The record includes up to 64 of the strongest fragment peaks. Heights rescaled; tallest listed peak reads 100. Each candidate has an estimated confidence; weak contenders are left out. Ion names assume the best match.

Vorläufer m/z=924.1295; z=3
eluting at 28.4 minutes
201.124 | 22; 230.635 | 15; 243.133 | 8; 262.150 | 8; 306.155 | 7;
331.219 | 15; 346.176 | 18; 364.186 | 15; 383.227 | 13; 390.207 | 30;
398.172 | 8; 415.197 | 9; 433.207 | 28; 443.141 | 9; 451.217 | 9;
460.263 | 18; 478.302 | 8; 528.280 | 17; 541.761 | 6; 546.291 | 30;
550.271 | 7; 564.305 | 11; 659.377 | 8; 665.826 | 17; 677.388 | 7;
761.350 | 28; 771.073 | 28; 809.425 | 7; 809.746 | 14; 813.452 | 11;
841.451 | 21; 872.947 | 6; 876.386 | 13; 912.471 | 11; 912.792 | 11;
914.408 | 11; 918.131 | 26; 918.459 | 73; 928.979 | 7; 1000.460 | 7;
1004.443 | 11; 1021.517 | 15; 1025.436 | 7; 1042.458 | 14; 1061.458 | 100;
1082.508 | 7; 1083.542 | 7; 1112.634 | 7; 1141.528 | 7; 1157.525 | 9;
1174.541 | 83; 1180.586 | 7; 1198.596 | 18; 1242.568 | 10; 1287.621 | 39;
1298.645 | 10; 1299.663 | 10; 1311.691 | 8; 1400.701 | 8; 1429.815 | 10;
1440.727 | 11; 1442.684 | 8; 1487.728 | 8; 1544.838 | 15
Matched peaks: 331.219 y2 +RR, 460.263 y3 +E, 230.635 y3^2+, 665.826 y11^2+, 1021.517 y18^2+, 550.271 b10^2+, 1198.596 b11 +V, 1311.691 b12 +L, 1440.727 b13 +E, 1298.645 b23^2+, 914.408 y7-17, 1042.458 y8-17, 1141.528 y9-17, 1242.568 y10-17, 443.141 b4-17, 1082.508 b10-17, 541.761 b10-17^2+, 1180.586 b11-18, 918.131 precursor-18^3+, 918.459 precursor-17^3+
Match: QTDDLRGEIAVLEATVQNNQDERR (good)
Modified residues: none
Chemical formula: C112H188N38O44
Theoretical neutral mass: 2769.3642 Da
Bond coverage: 8 of 23
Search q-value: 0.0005
Taxon: Homo sapiens
Order not shown by the fragments: Q1-R6, G7-A10, A14-D21

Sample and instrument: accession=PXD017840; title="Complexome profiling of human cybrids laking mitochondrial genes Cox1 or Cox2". The sample originates from Homo sapiens. Recorded for this sample: run type: fraction series; strain: 143B osteosarcoma-derived cybrid; genotype: lacking mitochondrial MT-CO1 (Cox1); extract: blue-native gel slice, in-gel tryptic digest; fraction: 36. Protein digestion was performed with trypsin. The instrument was Q Exactive, and the fragmentation method was HCD.